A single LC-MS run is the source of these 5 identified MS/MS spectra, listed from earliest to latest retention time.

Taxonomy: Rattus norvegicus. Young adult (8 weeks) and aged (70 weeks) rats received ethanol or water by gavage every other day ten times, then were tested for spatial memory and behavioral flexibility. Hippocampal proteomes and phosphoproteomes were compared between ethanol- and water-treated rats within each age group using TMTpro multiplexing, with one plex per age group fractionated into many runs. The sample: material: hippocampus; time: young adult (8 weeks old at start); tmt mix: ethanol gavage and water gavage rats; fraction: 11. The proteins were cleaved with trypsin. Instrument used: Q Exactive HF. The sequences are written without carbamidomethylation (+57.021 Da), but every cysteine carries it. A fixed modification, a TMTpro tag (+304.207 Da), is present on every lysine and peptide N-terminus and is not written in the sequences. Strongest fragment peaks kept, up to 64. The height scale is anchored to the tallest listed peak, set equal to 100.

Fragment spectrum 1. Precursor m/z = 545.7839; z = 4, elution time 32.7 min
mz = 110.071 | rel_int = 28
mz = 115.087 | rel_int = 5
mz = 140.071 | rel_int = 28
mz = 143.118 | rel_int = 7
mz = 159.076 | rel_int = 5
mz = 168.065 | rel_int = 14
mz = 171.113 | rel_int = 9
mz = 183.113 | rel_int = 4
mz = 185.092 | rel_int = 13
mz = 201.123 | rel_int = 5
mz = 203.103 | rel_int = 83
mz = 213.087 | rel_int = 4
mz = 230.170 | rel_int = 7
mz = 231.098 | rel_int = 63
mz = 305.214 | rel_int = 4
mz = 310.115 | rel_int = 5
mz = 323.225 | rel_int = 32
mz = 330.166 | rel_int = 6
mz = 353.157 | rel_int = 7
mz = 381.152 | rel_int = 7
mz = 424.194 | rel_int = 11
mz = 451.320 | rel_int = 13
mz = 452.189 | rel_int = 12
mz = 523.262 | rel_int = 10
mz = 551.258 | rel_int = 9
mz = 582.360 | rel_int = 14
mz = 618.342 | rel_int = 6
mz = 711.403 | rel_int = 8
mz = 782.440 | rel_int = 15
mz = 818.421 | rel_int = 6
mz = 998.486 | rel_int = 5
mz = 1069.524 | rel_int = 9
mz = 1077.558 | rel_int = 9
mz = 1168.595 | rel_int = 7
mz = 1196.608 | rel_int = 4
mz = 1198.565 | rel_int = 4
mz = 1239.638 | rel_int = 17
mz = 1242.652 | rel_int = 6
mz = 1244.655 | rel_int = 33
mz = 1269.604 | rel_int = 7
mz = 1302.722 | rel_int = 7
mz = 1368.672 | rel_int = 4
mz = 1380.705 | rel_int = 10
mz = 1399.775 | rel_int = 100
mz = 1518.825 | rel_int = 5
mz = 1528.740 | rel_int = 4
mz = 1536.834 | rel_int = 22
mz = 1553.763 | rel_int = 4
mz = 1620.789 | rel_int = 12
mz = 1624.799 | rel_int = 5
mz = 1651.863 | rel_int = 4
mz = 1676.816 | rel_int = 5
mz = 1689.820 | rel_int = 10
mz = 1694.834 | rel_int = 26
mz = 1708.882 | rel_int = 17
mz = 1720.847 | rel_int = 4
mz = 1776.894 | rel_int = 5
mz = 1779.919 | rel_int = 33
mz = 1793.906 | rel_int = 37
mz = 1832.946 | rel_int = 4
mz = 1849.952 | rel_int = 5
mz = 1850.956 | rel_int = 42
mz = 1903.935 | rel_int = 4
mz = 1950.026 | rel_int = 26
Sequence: TEVAAGDHPTDAEMK (high, 90%)
Error: -0.5 ppm; Intensity explained: 10%
Annotation: 451.32 is y1 +K | 582.36 is y2 +M | 711.40 is y3 +E | 782.44 is y4 +A | 1077.56 is y7-H2O | 1528.74 is y12-H2O | 110.07 is imm. H | 305.21 is whole tag

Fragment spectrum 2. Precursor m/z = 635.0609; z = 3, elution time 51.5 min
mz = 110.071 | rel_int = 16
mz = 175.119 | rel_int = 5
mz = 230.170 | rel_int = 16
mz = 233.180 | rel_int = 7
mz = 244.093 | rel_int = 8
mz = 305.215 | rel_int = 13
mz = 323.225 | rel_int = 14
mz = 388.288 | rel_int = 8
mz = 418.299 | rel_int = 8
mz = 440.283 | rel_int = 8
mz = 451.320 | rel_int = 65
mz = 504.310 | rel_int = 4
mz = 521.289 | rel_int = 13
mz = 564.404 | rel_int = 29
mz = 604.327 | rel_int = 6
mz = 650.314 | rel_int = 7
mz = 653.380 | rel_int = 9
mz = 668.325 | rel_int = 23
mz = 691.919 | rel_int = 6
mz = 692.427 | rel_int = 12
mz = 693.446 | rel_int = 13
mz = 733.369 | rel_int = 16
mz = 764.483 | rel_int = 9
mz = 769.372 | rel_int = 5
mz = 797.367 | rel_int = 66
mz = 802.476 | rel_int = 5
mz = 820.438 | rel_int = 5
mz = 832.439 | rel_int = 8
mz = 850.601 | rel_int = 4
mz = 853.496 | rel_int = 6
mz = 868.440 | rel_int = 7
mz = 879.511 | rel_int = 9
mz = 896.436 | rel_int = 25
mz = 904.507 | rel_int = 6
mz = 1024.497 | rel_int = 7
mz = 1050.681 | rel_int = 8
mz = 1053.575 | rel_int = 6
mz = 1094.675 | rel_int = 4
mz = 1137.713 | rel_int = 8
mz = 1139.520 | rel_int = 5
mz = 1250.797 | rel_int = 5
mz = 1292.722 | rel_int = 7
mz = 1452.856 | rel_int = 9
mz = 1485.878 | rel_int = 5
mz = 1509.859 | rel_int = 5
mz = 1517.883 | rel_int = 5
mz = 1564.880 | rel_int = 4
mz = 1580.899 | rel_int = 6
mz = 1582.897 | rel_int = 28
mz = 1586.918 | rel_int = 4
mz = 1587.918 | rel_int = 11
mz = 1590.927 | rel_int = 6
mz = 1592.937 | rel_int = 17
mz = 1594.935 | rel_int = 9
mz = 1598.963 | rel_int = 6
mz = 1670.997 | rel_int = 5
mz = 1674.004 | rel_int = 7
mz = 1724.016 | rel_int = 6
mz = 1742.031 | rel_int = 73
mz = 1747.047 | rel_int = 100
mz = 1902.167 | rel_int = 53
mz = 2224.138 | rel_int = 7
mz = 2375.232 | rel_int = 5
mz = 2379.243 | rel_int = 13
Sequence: LKAESLSDK (high, 90%)
Error: +0.1 ppm; Intensity explained: 16%
Annotation: 451.32 is y1 +K | 653.38 is y3 +SD | 853.50 is y5 +SL | 1053.58 is y7 +AE | 1485.88 is y8 +K | 418.30 is b1 +L | 850.60 is b2 +K | 1050.68 is b4 +AE | 1137.71 is b5 +S | 1250.80 is b6 +L | 1452.86 is b8 +SD | 305.22 is whole tag

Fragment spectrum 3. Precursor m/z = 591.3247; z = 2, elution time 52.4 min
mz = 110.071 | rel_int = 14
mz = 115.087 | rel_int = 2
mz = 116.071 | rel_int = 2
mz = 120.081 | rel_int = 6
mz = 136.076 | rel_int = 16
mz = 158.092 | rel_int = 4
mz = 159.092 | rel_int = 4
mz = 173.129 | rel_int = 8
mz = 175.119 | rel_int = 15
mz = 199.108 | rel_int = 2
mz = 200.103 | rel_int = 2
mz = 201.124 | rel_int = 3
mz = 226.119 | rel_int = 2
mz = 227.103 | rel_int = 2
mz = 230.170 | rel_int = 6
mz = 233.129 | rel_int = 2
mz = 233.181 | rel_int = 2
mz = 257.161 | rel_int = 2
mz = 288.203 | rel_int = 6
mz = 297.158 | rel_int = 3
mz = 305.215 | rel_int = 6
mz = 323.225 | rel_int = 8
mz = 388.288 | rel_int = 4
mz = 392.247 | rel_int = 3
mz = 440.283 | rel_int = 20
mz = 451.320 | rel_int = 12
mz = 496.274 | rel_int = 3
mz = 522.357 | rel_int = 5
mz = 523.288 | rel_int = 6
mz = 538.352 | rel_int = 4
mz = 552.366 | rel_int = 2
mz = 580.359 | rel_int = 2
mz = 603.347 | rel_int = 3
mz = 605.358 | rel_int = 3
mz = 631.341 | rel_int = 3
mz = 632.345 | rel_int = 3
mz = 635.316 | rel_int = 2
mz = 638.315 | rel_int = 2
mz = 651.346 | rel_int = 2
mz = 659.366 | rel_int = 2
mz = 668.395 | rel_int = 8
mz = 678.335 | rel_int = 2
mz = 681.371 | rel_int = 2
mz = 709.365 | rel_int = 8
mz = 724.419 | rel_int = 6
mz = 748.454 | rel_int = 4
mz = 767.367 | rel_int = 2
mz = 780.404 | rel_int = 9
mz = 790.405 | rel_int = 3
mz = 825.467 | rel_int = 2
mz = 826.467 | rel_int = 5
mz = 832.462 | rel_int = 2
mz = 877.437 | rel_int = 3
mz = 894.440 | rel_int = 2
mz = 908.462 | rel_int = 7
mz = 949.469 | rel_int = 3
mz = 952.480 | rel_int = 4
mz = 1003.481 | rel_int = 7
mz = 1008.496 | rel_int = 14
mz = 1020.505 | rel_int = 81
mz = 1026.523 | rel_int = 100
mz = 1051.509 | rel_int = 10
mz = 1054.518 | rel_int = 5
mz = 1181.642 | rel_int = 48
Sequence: SMWAQVR (high, 90%)
Error: +0.1 ppm; Intensity explained: 22%
Annotation: 175.12 is y1 +R | 659.37 is y5 | 790.41 is y6 +M | 392.25 is b1 +S | 523.29 is b2 +M | 709.37 is b3 +W | 780.40 is b4 +A | 908.46 is b5 +Q | 158.09 is y1-NH3 | 257.16 is y2-NH3 | 681.37 is a3 | 1181.64 is parent | 159.09 is imm. W | 305.22 is whole tag

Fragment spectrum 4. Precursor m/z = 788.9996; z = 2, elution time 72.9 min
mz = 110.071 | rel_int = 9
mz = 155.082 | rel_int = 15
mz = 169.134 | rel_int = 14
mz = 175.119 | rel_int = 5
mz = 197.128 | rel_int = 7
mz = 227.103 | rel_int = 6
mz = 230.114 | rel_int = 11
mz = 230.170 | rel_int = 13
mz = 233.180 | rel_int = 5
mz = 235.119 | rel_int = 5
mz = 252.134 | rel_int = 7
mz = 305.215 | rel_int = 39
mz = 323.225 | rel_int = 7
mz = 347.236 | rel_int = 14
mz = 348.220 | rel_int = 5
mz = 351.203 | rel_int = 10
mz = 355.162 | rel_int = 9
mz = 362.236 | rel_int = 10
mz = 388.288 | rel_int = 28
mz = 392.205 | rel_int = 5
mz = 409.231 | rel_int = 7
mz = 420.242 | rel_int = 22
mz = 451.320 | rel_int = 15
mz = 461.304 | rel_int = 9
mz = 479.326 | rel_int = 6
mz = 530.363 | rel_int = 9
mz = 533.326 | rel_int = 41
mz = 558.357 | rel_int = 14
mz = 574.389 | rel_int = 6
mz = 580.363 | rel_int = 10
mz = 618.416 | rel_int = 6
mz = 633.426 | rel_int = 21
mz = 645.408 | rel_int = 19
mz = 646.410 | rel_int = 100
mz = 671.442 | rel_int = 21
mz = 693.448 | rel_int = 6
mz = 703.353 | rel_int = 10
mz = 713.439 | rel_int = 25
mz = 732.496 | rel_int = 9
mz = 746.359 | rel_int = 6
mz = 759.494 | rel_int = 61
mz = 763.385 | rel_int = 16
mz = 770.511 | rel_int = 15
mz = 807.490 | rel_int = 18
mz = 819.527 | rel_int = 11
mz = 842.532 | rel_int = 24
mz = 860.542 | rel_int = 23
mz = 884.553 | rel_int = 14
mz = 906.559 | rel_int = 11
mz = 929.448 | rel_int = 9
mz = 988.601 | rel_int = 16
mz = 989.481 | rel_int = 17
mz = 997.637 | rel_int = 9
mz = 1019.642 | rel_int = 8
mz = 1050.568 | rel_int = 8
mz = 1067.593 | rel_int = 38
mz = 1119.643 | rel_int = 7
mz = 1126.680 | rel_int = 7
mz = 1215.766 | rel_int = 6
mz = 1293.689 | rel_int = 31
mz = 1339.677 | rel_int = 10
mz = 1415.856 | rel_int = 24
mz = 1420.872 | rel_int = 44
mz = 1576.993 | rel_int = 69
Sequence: GPVLVNIEK (very high, 99%)
Error: +0.1 ppm; Intensity explained: 26%
Annotation: 451.32 is y1 +K | 580.36 is y2 +E | 693.45 is y3 +I | 807.49 is y4 +N | 906.56 is y5 +V | 1019.64 is y6 +L | 1215.77 is y8 +PV | 362.24 is b1 +G | 558.36 is b3 +PV | 671.44 is b4 +L | 770.51 is b5 +V | 884.55 is b6 +N | 997.64 is b7 +I | 1126.68 is b8 +E | 530.36 is a3 | 1576.99 is parent | 305.22 is whole tag

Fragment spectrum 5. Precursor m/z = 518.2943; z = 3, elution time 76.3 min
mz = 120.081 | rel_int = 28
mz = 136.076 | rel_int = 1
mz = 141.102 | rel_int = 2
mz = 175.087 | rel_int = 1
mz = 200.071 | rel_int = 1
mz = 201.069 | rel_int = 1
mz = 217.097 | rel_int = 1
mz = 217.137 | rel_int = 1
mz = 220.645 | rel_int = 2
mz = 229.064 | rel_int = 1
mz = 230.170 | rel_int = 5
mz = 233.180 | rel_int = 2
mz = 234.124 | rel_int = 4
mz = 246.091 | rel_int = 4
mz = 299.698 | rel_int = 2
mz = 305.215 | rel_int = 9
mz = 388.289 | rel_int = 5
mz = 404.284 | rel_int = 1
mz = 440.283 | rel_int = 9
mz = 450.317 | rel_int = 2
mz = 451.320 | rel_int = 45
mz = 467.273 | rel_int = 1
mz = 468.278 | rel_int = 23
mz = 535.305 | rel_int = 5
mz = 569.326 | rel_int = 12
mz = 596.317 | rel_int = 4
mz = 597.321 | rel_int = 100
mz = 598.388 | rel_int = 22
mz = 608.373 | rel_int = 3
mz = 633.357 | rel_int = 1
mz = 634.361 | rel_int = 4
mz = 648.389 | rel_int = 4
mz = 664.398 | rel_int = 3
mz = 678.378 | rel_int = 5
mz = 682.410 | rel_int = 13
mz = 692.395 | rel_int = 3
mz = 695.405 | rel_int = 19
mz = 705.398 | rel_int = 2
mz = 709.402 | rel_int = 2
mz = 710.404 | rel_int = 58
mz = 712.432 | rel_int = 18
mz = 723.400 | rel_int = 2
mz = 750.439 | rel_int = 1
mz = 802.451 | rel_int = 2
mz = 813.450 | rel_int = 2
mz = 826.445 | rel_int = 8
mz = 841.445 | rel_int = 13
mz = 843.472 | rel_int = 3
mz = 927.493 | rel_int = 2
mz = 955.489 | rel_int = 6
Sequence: YEIMNFK (very high, 99%)
Error: -0.4 ppm; Intensity explained: 85%
Annotation: 451.32 is y1 +K | 598.39 is y2 +F | 299.70 is y2^2 | 712.43 is y3 +N | 843.47 is y4 +M | 468.28 is b1 +Y | 597.32 is b2 +E | 710.40 is b3 +I | 841.45 is b4 +M | 955.49 is b5 +N | 695.41 is y3-NH3 | 826.45 is y4-NH3 | 692.40 is b3-H2O | 440.28 is a1 | 569.33 is a2 | 682.41 is a3 | 813.45 is a4 | 927.49 is a5 | 246.09 is internal MN | 120.08 is imm. F | 136.08 is imm. Y | 305.22 is whole tag